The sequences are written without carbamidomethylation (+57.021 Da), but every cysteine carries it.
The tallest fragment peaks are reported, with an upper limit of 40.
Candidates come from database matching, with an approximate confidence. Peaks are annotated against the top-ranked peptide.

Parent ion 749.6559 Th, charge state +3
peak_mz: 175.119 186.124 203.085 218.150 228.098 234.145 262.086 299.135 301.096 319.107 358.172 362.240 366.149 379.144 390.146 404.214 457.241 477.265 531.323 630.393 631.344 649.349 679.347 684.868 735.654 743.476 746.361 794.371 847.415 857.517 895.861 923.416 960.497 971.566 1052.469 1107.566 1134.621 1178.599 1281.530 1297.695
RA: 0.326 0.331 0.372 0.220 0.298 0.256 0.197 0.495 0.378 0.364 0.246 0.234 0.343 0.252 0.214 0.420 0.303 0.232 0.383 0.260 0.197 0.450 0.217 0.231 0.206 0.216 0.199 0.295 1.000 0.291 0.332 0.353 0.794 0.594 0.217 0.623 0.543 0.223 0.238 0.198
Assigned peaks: {"234.145": "y2 +SK", "362.240": "y3 +K", "477.265": "y4 +D", "679.347": "y6 +AM", "794.371": "y7 +D", "923.416": "y8 +E", "1052.469": "y9 +E", "1281.530": "y11 +ND", "895.861": "y15++", "358.172": "b3 +(+43.01)-GKE", "457.241": "b4 +V"}
Candidate: (+43.01)-GKEVTCFTNDEEDAMDKSK [0.70] or GK(+43.01)EVTCFTNDEEDAMDKSK [0.05]

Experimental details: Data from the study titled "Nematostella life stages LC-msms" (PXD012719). Derived from Nematostella vectensis. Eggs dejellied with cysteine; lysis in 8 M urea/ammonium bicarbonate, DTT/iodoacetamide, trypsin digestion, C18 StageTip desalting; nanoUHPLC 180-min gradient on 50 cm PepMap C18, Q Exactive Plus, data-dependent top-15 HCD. Digestion: trypsin. The method of fragmentation was HCD.